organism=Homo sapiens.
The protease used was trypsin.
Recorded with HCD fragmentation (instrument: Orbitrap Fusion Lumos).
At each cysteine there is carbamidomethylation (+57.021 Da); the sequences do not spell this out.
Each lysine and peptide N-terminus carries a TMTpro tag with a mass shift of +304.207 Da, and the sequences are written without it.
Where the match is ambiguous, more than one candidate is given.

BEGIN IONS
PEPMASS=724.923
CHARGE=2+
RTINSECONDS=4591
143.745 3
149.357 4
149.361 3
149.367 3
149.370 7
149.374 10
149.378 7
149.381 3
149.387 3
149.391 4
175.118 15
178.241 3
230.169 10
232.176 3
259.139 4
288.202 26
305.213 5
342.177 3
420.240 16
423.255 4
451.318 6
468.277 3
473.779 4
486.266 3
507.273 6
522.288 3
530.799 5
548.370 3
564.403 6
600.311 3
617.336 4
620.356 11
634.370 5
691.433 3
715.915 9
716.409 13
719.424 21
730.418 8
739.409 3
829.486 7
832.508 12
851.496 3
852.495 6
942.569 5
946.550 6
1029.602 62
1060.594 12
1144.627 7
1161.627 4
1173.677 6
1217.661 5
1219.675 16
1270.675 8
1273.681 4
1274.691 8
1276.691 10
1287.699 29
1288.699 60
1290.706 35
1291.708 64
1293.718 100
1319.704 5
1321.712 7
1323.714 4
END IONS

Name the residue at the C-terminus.
Arginine, symbol R.

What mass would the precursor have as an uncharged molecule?
From (m/z − 1.00728) × 2 we get 1447.831 Da.

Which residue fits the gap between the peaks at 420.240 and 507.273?
Between the peaks lies a gap of 87.033, matching serine (S), for which the residue mass is 87.032.

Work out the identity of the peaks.
175.118: y1
617.336: y5
730.418: y6
829.486: y7
942.569: y8
1029.602: y9
420.240: b1
507.273: b2
620.356: b3
719.424: b4
832.508: b5
946.550: b6
1060.594: b7
1173.677: b8
259.139: y2-17
486.266: y4-17
600.311: y5-17
691.433: a4
715.915: precursor-18^2+
716.409: precursor-17^2+
342.177: int LNN
305.213: intact tag

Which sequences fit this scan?
DSLVLNNITR
Confidence: very high, 99%
Alternatives: none

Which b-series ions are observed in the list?
b1, b2, b3, b4, b5, b6, b7 and b8.